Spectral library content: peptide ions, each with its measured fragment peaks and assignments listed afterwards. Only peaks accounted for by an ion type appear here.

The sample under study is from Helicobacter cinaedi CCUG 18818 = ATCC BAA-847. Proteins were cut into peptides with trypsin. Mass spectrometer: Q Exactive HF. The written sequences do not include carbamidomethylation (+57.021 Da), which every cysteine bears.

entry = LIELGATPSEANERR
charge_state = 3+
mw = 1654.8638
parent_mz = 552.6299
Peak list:
pico 143.118 intens. 114 (int LG-CO) / pico 171.113 intens. 73 (int LG) / pico 175.119 intens. 238 (y1) / pico 199.181 intens. 1000 (a2) / pico 215.139 intens. 203 (int IE-CO)
pico 225.123 intens. 71 (int IE-H2O) / pico 227.175 intens. 369 (b2) / pico 243.134 intens. 142 (int IE) / pico 300.155 intens. 68 (int ELG) / pico 331.221 intens. 126 (y2)
pico 356.219 intens. 136 (b3) / pico 471.226 intens. 136 (y8-NH3^2) / pico 479.739 intens. 331 (y8^2) / pico 530.263 intens. 155 (y9^2) / pico 565.782 intens. 100 (y10^2)
pico 594.292 intens. 793 (y11^2) / pico 650.834 intens. 645 (y12^2) / pico 706.351 intens. 348 (y13-H2O^2) / pico 715.356 intens. 880 (y13^2) / pico 771.900 intens. 111 (y14^2)
pico 941.444 intens. 229 (y8-NH3) / pico 958.470 intens. 138 (y8)
Certainty: secure

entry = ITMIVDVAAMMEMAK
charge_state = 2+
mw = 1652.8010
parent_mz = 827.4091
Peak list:
pico 104.053 intens. 429 (imm M) / pico 129.102 intens. 122 (y1-H2O) / pico 187.144 intens. 236 (a2) / pico 197.128 intens. 545 (b2-H2O) / pico 200.140 intens. 167 (y2-H2O)
pico 205.100 intens. 146 (int TM-CO) / pico 215.139 intens. 403 (b2) / pico 217.137 intens. 361 (int MI-CO) / pico 218.151 intens. 120 (y2) / pico 233.095 intens. 276 (int TM)
pico 245.132 intens. 224 (int MI) / pico 328.168 intens. 1000 (b3-H2O) / pico 346.180 intens. 372 (b3) / pico 349.191 intens. 245 (y3) / pico 357.176 intens. 192 (int DVAA)
pico 385.206 intens. 120 (int VDVA) / pico 392.130 intens. 163 (int MME) / pico 478.234 intens. 226 (y4) / pico 609.276 intens. 283 (y5) / pico 740.316 intens. 206 (y6)
pico 811.351 intens. 351 (y7) / pico 882.388 intens. 501 (y8) / pico 981.459 intens. 215 (y9) / pico 1096.482 intens. 538 (y10) / pico 1195.557 intens. 610 (y11)
pico 1308.627 intens. 142 (y12)
Certainty: secure

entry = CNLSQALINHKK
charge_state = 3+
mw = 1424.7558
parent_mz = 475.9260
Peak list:
pico 101.071 intens. 161 (imm Q) / pico 110.072 intens. 608 (imm H) / pico 129.102 intens. 1000 (y1-H2O) / pico 130.086 intens. 288 (y1-NH3) / pico 133.043 intens. 485 (a1)
pico 147.113 intens. 403 (y1) / pico 200.139 intens. 176 (int NL-CO) / pico 216.098 intens. 215 (int SQ) / pico 228.135 intens. 127 (int NL) / pico 252.108 intens. 204 (int NH)
pico 257.196 intens. 135 (y2-H2O) / pico 258.054 intens. 152 (b2-NH3) / pico 266.161 intens. 251 (int HK) / pico 275.080 intens. 428 (b2) / pico 275.208 intens. 211 (y2)
pico 365.190 intens. 178 (int INH) / pico 388.165 intens. 265 (b3) / pico 412.266 intens. 348 (y3) / pico 457.187 intens. 149 (b4-H2O) / pico 467.773 intens. 168 (y8-NH3^2)
pico 493.286 intens. 192 (int INHK) / pico 509.287 intens. 173 (y4-NH3) / pico 519.807 intens. 222 (y9^2) / pico 526.312 intens. 490 (y4) / pico 622.365 intens. 130 (y5-NH3)
pico 639.392 intens. 484 (y5) / pico 657.268 intens. 180 (b6-NH3) / pico 752.478 intens. 486 (y6) / pico 823.524 intens. 315 (y7)
Certainty: secure

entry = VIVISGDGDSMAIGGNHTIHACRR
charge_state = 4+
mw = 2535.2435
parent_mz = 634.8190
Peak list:
pico 110.072 intens. 60 (imm H) / pico 145.061 intens. 63 (int SG) / pico 175.119 intens. 139 (y1) / pico 185.165 intens. 1000 (a2) / pico 201.124 intens. 76 (int IS)
pico 213.160 intens. 715 (b2) / pico 260.086 intens. 68 (int SGD) / pico 312.228 intens. 199 (b3) / pico 611.306 intens. 81 (y10^2) / pico 631.302 intens. 101 (y11-NH3^2)
pico 639.816 intens. 682 (y11^2) / pico 687.847 intens. 65 (y12-NH3^2) / pico 696.358 intens. 504 (y12^2) / pico 723.368 intens. 60 (y13-NH3^2) / pico 731.877 intens. 605 (y13^2)
pico 797.396 intens. 255 (y14^2) / pico 832.401 intens. 73 (y15-NH3^2) / pico 840.911 intens. 420 (y15^2) / pico 898.419 intens. 98 (y16^2) / pico 918.429 intens. 68 (y17-NH3^2)
pico 926.937 intens. 270 (y17^2) / pico 1012.960 intens. 140 (y19^2) / pico 1047.465 intens. 69 (y20-H2O^2) / pico 1047.971 intens. 139 (y20-NH3^2) / pico 1056.477 intens. 472 (y20^2)
Certainty: secure

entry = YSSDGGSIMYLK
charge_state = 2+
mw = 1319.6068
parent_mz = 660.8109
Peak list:
pico 129.102 intens. 155 (y1-H2O) / pico 130.086 intens. 80 (y1-NH3) / pico 136.076 intens. 1000 (imm Y) / pico 147.113 intens. 152 (y1) / pico 201.123 intens. 239 (int SI)
pico 223.108 intens. 400 (a2) / pico 233.092 intens. 120 (b2-H2O) / pico 251.102 intens. 136 (b2) / pico 260.196 intens. 100 (y2) / pico 423.260 intens. 149 (y3)
pico 554.300 intens. 157 (y4) / pico 667.386 intens. 39 (y5) / pico 754.418 intens. 46 (y6) / pico 868.460 intens. 202 (y8) / pico 983.487 intens. 121 (y9)
pico 1070.520 intens. 211 (y10) / pico 1157.549 intens. 126 (y11)
Certainty: secure

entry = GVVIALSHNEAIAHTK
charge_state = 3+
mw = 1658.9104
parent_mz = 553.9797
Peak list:
pico 110.072 intens. 392 (imm H) / pico 129.102 intens. 1000 (a2) / pico 147.113 intens. 84 (y1) / pico 157.097 intens. 374 (b2) / pico 157.133 intens. 119 (int IA-CO)
pico 185.129 intens. 125 (int IA) / pico 185.165 intens. 351 (int VI-CO) / pico 213.160 intens. 149 (int VI) / pico 225.098 intens. 150 (int SH) / pico 248.161 intens. 273 (y2)
pico 256.165 intens. 361 (b3) / pico 284.196 intens. 136 (int VIA) / pico 385.218 intens. 155 (y3) / pico 456.257 intens. 181 (y4) / pico 501.761 intens. 89 (y9-H2O^2)
pico 510.766 intens. 249 (y9^2) / pico 545.275 intens. 85 (y10-H2O^2) / pico 569.341 intens. 80 (y5) / pico 610.822 intens. 171 (y11^2) / pico 637.339 intens. 170 (y12-H2O^2)
pico 640.377 intens. 107 (y6) / pico 646.341 intens. 497 (y12^2) / pico 702.883 intens. 215 (y13^2) / pico 752.418 intens. 106 (y14^2) / pico 769.419 intens. 120 (y7)
pico 883.461 intens. 282 (y8) / pico 1107.555 intens. 182 (y10)
Certainty: secure